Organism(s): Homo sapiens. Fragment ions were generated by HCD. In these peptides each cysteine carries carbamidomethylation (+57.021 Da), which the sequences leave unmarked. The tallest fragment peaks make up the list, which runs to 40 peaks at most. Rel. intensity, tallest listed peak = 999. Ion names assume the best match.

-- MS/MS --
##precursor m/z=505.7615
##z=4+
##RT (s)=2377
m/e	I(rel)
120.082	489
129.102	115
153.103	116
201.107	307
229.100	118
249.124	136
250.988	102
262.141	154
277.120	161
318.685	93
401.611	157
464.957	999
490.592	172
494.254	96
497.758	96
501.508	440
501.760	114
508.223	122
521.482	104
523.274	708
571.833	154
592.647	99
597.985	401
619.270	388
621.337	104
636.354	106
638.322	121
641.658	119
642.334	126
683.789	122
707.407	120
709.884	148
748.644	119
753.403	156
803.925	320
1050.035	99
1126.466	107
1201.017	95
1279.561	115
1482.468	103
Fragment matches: 120.082 is Imm-F, 201.107 is a2+, 229.100 is b2+, 249.124 is internal FE-CO, 262.141 is y4++, 277.120 is internal FE, 318.685 is y5++, 501.508 is precursor-NH3++++, 501.760 is precursor-NH3++++ isotope, 508.223 is b9++, 523.274 is y4+, 571.833 is y9++, 597.985 is y15+++, 636.354 is y5+, 641.658 is y16+++, 709.884 is y11++, 753.403 is y12++, 803.925 is y13++
Plausible peptides:
1. PMGQTSFEHLKQLPNHR - 99%
Modifications: none; Formula: C88H138N28O25S; Explained intensity: 54%; Bond coverage: 9 of 16; Protein's organism: Homo sapiens; Precursor neutral mass: 2019.017 Da; Order not shown by the fragments: G3-Q4, F7-E8, L10-Q12, P14-R17